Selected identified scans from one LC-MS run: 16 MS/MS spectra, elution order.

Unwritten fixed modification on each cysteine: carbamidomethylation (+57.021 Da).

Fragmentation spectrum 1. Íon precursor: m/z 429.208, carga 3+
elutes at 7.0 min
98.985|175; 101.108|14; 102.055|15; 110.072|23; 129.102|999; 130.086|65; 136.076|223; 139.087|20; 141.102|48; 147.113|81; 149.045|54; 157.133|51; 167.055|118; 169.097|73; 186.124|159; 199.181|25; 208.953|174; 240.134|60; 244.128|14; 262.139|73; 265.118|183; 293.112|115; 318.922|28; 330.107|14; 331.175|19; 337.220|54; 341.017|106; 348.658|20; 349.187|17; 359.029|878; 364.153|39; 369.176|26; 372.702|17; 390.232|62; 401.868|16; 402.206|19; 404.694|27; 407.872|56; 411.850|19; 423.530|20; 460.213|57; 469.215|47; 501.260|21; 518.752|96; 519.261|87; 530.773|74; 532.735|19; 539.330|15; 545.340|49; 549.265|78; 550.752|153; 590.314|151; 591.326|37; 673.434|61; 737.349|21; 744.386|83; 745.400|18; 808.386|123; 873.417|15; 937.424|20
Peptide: GKYEAM(+15.99)AEKDK
Confidence: very strong
Intensity explained: 53%
Assigned peaks:
129.10: y1-18
136.08: imm. Y
186.12: b2
550.75: y9^2+
590.31: y5
808.39: y7
518.75: y9-64^2+
744.39: y7-64
147.11: y1
549.27: b5
169.10: b2-17
262.14: y2
130.09: y1-17
390.23: y3
460.21: b4-18
407.87: p-64^3+
469.22: y8^2+
364.15: YEA internal
404.69: y7^2+
369.18: y6^2+
737.35: y6
501.26: y4-18
937.42: y8
423.53: p-17^3+
348.66: b6^2+
331.18: b3-18
349.19: b3
102.06: imm. E
101.11: imm. K
244.13: y2-18

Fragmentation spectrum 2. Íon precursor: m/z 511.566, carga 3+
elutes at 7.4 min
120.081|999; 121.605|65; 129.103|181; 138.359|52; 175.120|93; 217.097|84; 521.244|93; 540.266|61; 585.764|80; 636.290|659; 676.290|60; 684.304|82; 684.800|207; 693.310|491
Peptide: FNTESREEHNNR
Confidence: very strong
Intensity explained: 86%
Assigned peaks:
120.08: imm. F
636.29: y10^2+
693.31: y11^2+
684.80: y11-17^2+
521.24: y8^2+
175.12: y1
684.30: y11-18^2+
585.76: y9^2+
540.27: y4

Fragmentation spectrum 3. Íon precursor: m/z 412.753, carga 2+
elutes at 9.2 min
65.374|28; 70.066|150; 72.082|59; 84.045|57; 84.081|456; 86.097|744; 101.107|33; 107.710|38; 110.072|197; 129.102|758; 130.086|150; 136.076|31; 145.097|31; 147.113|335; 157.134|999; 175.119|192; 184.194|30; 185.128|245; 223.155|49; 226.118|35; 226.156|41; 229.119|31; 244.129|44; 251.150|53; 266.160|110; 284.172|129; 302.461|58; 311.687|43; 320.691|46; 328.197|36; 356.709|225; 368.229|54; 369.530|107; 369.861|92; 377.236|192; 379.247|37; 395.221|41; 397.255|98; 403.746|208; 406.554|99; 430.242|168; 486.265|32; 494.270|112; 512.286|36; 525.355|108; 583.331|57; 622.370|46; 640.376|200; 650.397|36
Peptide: ALDKLHK
Confidence: very strong
Intensity explained: 77%
Assigned peaks:
157.13: a2
129.10: y1-18
86.10: imm. L/I
84.08: imm. K-17
147.11: y1
185.13: b2
403.75: p-18^2+
640.38: y5
110.07: imm. H
377.24: y6^2+
130.09: y1-17
284.17: y2
494.27: DKLH internal
266.16: y2-18
525.36: y4
397.26: y3
368.23: y6-18^2+
251.15: LH internal
223.16: LH-28 internal
320.69: y5^2+
622.37: y5-18
244.13: DK internal
311.69: y5-18^2+
379.25: y3-18
101.11: imm. K
229.12: LD internal

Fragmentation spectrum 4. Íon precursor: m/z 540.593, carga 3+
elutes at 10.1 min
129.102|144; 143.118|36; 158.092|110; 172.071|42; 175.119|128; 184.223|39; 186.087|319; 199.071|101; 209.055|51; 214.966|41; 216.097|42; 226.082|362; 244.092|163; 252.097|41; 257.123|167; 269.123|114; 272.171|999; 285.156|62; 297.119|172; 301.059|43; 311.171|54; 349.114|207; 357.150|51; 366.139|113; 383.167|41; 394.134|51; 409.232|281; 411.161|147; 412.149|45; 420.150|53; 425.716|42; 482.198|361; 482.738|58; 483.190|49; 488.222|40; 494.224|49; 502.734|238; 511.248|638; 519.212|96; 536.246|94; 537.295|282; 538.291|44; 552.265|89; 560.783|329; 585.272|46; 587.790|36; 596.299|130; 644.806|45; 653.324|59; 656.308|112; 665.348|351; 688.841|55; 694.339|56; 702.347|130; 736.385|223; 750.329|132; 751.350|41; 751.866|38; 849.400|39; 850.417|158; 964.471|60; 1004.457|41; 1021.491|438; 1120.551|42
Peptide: ENANAVGNNAQQHPR
Confidence: very strong
Intensity explained: 76%
Assigned peaks:
272.17: y2
511.25: y9^2+
1021.49: y9
226.08: b2-18
482.20: b5-18
665.35: y5
560.78: y10^2+
186.09: NA internal
537.30: y4
409.23: y3
502.73: y9-17^2+
736.39: y6
297.12: b3-18
257.12: QQ internal
244.09: b2
850.42: y7
411.16: b4-18
596.30: y11^2+
175.12: y1
158.09: y1-17
552.27: y10-17^2+
285.16: NAV internal
964.47: y8
653.32: y12^2+
482.74: y8^2+
688.84: y13^2+
357.15: GNNA internal
412.15: b4-17
644.81: y12-17^2+
1120.55: y10
172.07: GN internal
216.10: a2
425.72: y7^2+
1004.46: y9-17
587.79: y11-17^2+

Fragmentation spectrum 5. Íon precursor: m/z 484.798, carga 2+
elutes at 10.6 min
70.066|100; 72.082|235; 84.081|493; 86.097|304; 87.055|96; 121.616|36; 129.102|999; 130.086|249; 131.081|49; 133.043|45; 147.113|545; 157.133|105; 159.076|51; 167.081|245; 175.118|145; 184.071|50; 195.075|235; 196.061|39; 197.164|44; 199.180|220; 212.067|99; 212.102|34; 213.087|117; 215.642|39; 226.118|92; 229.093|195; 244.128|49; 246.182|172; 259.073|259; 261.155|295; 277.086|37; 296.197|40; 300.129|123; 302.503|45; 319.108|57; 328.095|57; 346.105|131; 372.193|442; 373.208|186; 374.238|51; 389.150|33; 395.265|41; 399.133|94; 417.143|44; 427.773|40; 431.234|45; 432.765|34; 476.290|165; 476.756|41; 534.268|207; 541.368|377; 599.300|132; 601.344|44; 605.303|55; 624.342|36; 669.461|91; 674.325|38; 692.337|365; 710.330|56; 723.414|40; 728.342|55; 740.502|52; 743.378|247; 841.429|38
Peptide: NNAKPVVVK
Confidence: very strong
Intensity explained: 46%
Assigned peaks:
129.10: y1-18
147.11: y1
84.08: imm. K-17
541.37: y5
130.09: y1-17
72.08: imm. V
229.09: b2
246.18: y2
476.29: p-17^2+
300.13: b3
70.07: imm. P
212.07: b2-17
87.06: a1
669.46: y6
740.50: y7
395.27: PVVV internal
427.77: y8^2+
723.41: b7
296.20: PVV internal
624.34: b6

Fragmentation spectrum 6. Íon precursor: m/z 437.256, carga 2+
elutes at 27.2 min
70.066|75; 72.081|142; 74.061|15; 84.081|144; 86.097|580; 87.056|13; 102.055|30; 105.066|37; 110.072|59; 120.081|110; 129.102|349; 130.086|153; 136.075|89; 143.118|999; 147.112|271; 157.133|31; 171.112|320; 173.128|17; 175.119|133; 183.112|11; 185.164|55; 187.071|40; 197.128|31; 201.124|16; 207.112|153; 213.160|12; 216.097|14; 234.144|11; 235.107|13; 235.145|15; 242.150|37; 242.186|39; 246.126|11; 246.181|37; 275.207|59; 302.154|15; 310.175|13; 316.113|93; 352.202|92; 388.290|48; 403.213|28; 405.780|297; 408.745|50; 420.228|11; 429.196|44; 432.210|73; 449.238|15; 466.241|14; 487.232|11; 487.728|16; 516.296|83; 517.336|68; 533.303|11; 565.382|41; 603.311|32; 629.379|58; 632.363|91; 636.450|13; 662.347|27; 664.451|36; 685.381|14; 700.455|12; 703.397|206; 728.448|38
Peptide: GLADELKK
Confidence: very strong
Intensity explained: 66%
Assigned peaks:
143.12: a2
86.10: imm. L/I
129.10: y1-18
171.11: b2
147.11: y1
703.40: y6
130.09: y1-17
84.08: imm. K-17
316.11: ADE internal
352.20: y6^2+
632.36: y5
517.34: y4
275.21: y2
408.75: y7^2+
388.29: y3
429.20: LADE internal
187.07: AD internal
242.19: LK internal
242.15: b3
102.06: imm. E
685.38: y6-18

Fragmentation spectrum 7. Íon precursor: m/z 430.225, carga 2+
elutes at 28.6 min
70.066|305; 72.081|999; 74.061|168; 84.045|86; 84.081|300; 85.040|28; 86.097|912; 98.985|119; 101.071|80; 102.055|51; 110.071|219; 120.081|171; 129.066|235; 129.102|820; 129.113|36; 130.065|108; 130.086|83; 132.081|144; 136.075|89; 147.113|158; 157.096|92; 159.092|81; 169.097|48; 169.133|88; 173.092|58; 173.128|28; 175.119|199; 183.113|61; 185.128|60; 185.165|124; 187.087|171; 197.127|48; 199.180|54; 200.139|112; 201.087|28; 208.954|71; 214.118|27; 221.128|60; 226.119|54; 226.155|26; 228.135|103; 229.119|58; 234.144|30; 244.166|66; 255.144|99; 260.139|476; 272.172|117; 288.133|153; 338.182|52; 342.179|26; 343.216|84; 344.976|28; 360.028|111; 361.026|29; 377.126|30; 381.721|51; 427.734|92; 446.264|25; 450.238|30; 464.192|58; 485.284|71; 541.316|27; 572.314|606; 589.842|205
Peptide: TWSNVPR
Confidence: strong
Intensity explained: 36%
Assigned peaks:
72.08: imm. V
572.31: y5
260.14: a2
70.07: imm. P
175.12: y1
74.06: a1
288.13: b2
272.17: y2
255.14: y2-17
159.09: imm. W
485.28: y4
129.11: imm. R

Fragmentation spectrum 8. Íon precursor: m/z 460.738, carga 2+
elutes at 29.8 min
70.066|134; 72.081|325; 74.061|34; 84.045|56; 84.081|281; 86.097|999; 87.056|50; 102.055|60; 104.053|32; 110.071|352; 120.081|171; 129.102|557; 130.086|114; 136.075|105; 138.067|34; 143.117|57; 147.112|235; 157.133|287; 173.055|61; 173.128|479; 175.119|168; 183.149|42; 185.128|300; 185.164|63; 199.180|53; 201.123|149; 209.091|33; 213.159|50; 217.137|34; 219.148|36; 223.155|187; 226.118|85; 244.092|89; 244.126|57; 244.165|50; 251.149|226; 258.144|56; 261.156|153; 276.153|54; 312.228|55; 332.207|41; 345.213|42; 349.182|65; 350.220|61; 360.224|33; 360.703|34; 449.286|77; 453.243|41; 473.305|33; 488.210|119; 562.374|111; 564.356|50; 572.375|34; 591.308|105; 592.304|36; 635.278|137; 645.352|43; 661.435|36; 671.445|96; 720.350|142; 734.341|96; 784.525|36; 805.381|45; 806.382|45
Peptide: SLEELSSR
Confidence: very strong
Intensity explained: 28%
Assigned peaks:
86.10: imm. L/I
173.13: a2
175.12: y1
201.12: b2
720.35: y6
591.31: y5
349.18: y3
102.06: imm. E
84.05: imm. E-18
Another precursor seems to contribute: HLVVLVNK, 2+, precursor 461.30. Ions: y1 147.11, b2 251.15, y2 261.16, b3 350.22, y3 360.22, b4 449.29, y4 473.31, b5 562.37, y5 572.38, b6 661.44, y6 671.45, y7 784.53

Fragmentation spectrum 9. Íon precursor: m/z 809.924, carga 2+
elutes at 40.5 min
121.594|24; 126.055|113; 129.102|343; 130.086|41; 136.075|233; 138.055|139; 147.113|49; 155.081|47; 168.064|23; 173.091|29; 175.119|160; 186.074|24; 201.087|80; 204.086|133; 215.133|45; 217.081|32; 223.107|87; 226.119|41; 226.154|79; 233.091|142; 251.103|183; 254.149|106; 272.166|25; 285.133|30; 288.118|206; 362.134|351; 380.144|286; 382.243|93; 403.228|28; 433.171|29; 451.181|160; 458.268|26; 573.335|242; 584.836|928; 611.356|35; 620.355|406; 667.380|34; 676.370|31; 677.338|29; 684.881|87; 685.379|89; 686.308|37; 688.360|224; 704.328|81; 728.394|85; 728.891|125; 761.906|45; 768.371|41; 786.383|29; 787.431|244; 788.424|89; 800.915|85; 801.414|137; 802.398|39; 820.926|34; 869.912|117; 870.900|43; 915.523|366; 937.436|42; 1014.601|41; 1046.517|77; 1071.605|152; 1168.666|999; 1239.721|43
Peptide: YSEAPGVKVDAVVER
Confidence: very strong
Intensity explained: 81%
Assigned peaks:
1168.67: y11
584.84: y11^2+
620.36: y12^2+
915.52: y8
362.13: b3-18
380.14: b3
787.43: y7
573.34: y5
136.08: imm. Y
688.36: y6
288.12: SEA internal
251.10: b2
175.12: y1
451.18: b4
1071.61: y10
233.09: b2-18
801.41: p-17^2+
728.89: y14^2+ isotope
254.15: PGV internal
382.24: PGVK internal
685.38: y13^2+ isotope
223.11: a2
684.88: y13^2+
728.39: y14^2+
800.92: p-18^2+
704.33: b7
201.09: EA internal
1046.52: b10
155.08: PG internal
1239.72: y12
226.12: APG internal
1014.60: y9
686.31: b7-18
611.36: y12-18^2+
217.08: SE internal
676.37: y13-17^2+
433.17: b4-18
173.09: EA-28 internal
403.23: y3
458.27: y8^2+

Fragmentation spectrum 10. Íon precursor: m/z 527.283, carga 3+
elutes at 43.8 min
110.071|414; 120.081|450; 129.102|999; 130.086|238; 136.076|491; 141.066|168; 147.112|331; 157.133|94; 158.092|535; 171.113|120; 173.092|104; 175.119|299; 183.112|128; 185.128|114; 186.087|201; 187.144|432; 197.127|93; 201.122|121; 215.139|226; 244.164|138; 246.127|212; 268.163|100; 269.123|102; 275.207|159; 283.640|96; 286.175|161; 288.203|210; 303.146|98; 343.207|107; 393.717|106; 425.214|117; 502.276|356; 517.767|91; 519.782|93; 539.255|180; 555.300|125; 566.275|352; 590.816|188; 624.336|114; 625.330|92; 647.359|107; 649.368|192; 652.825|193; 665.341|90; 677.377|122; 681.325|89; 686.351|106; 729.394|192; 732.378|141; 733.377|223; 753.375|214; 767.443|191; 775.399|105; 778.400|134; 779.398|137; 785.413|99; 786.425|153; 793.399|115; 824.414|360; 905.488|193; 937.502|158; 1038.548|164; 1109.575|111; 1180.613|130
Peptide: NATLAATLAEDKYAK
Confidence: very strong
Intensity explained: 41%
Assigned peaks:
129.10: y1-18
158.09: a2
136.08: imm. Y
824.41: y7
147.11: y1
130.09: y1-17
753.38: y6
186.09: b2
590.82: y11^2+
1038.55: y9
286.18: ATL internal
937.50: y8
1180.61: y11
555.30: y10^2+
201.12: y2-17
624.34: y5
1109.58: y10
647.36: y12^2+
269.12: b3-18
268.16: ATL-18 internal
519.78: y9^2+
625.33: b7-18

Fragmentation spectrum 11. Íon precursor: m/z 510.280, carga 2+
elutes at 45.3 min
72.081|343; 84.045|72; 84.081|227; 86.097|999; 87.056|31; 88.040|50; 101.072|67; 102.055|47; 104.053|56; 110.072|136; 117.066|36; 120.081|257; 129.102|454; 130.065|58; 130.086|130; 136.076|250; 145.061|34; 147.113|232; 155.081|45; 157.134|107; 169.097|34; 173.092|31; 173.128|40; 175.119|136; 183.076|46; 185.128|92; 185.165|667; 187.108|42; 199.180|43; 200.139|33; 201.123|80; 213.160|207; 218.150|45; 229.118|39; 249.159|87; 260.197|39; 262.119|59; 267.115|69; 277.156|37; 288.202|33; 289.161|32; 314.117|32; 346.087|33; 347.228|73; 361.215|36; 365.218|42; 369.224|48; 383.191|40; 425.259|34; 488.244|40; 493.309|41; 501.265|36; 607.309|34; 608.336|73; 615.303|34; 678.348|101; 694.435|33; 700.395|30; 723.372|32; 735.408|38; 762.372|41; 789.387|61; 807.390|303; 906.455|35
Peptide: LVEAMESLK
Confidence: strong
Intensity explained: 63%
Assigned peaks:
86.10: imm. L/I
185.17: a2
129.10: y1-18
72.08: imm. V
807.39: y7
147.11: y1
84.08: imm. K-17
213.16: b2
130.09: y1-17
678.35: y6
201.12: SL internal
347.23: y3
84.05: imm. E-18
789.39: y7-18
104.05: imm. M
102.06: imm. E
173.13: SL-28 internal
229.12: VE internal
260.20: y2
501.27: p-18^2+
906.46: y8
607.31: y5

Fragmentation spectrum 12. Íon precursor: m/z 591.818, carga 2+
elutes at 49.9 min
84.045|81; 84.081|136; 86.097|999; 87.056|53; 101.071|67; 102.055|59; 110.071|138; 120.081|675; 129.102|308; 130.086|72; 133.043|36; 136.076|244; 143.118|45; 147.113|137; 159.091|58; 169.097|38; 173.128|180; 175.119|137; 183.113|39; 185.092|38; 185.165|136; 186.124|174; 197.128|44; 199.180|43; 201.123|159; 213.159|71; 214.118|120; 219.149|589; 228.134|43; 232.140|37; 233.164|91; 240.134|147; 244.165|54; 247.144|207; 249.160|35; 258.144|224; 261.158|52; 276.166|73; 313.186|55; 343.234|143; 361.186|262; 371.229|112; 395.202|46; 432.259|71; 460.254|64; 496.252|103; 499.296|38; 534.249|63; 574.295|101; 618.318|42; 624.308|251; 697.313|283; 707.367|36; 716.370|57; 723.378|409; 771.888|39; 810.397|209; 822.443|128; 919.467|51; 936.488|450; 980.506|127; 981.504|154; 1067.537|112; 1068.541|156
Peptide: FVNVVQTYGR
Confidence: very strong
Intensity explained: 42%
Assigned peaks:
120.08: imm. F
219.15: a2
936.49: y8
723.38: y6
361.19: b3
624.31: y5
136.08: imm. Y
247.14: b2
175.12: y1
822.44: y7
496.25: y4
84.05: imm. Q-17
432.26: a4
101.07: imm. Q
460.25: b4
313.19: VNV internal
87.06: imm. N
919.47: y8-17
395.20: y3
232.14: y2

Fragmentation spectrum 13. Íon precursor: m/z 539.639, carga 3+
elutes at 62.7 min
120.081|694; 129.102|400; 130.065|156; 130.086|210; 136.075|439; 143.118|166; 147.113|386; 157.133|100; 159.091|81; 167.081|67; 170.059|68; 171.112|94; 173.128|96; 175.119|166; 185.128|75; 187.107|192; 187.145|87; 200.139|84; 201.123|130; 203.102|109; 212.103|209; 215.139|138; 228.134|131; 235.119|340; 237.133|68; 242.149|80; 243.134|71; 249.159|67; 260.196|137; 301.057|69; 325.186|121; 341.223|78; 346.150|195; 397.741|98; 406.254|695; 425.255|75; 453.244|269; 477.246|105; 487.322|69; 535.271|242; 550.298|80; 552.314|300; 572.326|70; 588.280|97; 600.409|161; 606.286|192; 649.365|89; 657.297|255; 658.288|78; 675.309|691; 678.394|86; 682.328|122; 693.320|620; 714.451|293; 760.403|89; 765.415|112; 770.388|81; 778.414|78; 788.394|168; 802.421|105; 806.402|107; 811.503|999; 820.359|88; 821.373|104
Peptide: HPELESIPNLQVIK
Confidence: very strong
Intensity explained: 63%
Assigned peaks:
811.50: y7
406.25: y7^2+
675.31: b6-18
693.32: b6
129.10: y1-18
147.11: y1
235.12: b2
552.31: PNLQV internal
714.45: y6
453.24: PNLQ internal
130.09: y1-17
212.10: PN internal
346.15: b3-18
606.29: b5
788.39: b7-18
600.41: y5
215.14: EL-28 internal
260.20: y2
228.13: NL internal
201.12: SI internal
325.19: IPN internal
806.40: b7
477.25: b4
397.74: y7-17^2+
588.28: b5-18
173.13: SI-28 internal
200.14: NL-28 internal
242.15: LQ internal
243.13: EL internal
487.32: y4

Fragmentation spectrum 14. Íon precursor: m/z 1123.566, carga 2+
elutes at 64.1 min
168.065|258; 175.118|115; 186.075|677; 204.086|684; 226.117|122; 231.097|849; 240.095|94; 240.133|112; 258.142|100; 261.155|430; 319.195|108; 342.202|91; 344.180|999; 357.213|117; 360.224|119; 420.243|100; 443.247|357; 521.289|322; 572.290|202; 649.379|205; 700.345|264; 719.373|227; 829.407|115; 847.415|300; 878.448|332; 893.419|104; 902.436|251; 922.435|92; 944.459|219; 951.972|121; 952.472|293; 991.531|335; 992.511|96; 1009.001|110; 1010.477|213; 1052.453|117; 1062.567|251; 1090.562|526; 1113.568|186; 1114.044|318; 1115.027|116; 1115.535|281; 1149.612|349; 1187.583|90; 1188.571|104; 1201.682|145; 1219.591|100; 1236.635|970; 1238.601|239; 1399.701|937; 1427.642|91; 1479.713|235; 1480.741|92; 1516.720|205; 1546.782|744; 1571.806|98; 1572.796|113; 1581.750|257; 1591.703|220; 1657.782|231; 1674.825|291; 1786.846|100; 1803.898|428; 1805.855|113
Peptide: TEIVEQFYSSALNDKTTATK
Confidence: very strong
Intensity explained: 56%
Assigned peaks:
344.18: b3
1236.64: y12
1399.70: y13
231.10: b2
1546.78: y14
443.25: b4
1149.61: y11
991.53: y9
878.45: y8
521.29: y5
847.42: b7
1674.83: y15
1115.54: p-17^2+ isotope
700.35: b6
902.44: y16^2+
1062.57: y10
1657.78: y15-17
1010.48: b8
649.38: y6
572.29: b5
951.97: y17^2+
1115.03: p-17^2+
829.41: b7-18
319.20: y3
893.42: y16-18^2+
1786.85: y16-17
420.24: y4
342.20: EIV internal

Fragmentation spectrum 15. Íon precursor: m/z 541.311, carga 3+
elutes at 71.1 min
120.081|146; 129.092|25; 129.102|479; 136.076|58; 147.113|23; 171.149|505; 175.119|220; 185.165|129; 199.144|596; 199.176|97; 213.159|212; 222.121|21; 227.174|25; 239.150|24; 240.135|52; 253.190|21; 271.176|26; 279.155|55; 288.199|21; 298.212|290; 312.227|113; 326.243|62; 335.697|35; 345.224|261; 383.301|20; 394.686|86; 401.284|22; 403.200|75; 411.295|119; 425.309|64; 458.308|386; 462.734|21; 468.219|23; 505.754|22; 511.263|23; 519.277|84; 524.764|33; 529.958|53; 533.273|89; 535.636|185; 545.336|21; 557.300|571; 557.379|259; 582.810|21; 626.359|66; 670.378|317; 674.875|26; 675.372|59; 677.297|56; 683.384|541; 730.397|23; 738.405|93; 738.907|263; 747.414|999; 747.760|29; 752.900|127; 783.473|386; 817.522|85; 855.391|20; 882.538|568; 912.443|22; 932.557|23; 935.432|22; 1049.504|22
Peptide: KQNYRDFLVGLLR
Confidence: very strong
Intensity explained: 45%
Assigned peaks:
747.41: y12^2+
683.38: y11^2+
458.31: y4
738.91: y12-17^2+
557.38: y5
175.12: y1
213.16: LV internal
535.64: p-17^3+
120.08: b2-18^2+
185.17: LV-28 internal
738.41: y12-18^2+
533.27: b8^2+
394.69: b6-17^2+
817.52: y7
403.20: b6^2+
626.36: y10^2+
136.08: imm. Y
240.14: b2-17
524.76: b8-17^2+
271.18: y2-17
674.88: y11-17^2+
227.17: LL internal
239.15: b2-18
932.56: y8
468.22: b7-17^2+
401.28: y3
935.43: b7-17
582.81: b9^2+
288.20: y2
Another precursor seems to contribute: VVVLLPDGIR, 2+, precursor 540.84. Ions: b2 199.14, b3 298.21, y3 345.22, b4 411.30, y5 557.30, y7 783.47, y8 882.54

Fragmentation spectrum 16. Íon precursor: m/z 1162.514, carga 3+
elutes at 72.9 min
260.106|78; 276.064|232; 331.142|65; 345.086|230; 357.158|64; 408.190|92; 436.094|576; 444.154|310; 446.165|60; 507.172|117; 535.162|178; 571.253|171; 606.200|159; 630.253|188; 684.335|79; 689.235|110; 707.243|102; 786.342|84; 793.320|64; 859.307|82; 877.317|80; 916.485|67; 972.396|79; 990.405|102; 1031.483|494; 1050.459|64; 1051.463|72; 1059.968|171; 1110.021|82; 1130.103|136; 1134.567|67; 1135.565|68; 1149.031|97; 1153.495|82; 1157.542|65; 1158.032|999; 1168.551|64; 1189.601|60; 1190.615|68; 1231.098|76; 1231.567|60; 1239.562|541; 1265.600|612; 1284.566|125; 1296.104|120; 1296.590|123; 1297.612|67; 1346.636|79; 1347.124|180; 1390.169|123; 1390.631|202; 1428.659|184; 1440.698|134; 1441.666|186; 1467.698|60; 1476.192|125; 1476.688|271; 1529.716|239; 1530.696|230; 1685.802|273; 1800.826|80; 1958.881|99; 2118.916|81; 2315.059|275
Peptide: CDCVATSTLYPVCGTDGVTYPHPSYIYCTK
Confidence: very strong
Intensity explained: 70%
Assigned peaks:
1158.03: y20^2+
1265.60: y10
436.09: b3
1239.56: y21^2+
1031.48: y8
2315.06: y20
1685.80: y14
1476.69: y26^2+ isotope
1529.72: y12
276.06: b2
630.25: PVCGTD internal
1428.66: y11
535.16: b4
1059.97: y18^2+
571.25: y4
606.20: b5
1476.19: y26^2+
1296.10: y22^2+
507.17: a4
689.24: b6-18
990.41: b9-18
707.24: b6
1958.88: y17
1149.03: y20-18^2+
408.19: y3
2118.92: y18
877.32: b8-18
1800.83: y15
1346.64: y23^2+
684.34: y5
260.11: CV internal
1051.46: y18-17^2+
331.14: CVA internal
357.16: PVC internal
1168.55: y9
1467.70: y26-17^2+

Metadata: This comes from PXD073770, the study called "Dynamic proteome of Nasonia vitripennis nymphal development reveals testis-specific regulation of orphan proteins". Species: Nasonia vitripennis. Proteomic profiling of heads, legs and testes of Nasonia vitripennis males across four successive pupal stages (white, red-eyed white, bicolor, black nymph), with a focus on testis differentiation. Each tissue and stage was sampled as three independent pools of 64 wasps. The digesting enzyme was trypsin. What were the spectra measured on? Q Exactive HF.